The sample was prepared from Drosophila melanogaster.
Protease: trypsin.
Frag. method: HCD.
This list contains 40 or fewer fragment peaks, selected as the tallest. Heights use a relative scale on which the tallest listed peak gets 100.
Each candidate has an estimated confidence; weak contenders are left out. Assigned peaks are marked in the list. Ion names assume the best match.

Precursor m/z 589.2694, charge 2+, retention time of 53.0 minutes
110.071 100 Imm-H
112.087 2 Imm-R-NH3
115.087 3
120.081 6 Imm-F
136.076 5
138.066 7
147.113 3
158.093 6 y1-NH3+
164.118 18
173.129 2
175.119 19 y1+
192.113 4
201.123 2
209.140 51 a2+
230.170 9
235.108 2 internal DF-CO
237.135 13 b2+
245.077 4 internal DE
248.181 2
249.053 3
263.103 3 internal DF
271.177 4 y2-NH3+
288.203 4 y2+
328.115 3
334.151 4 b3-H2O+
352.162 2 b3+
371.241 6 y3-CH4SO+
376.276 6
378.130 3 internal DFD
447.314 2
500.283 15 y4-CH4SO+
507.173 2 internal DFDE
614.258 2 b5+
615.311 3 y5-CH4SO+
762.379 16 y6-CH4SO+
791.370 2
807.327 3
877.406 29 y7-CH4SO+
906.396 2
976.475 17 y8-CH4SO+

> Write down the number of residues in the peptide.
Residue count: 9.

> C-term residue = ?
R = arginine.

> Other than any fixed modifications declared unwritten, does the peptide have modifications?
Yes. Modification entry: oxidation on M7.

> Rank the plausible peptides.
HVDFDEM(ox)LR (prob. 99%)

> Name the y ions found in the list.
y1 and y2.

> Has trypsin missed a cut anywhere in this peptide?
Missed cleavages: none.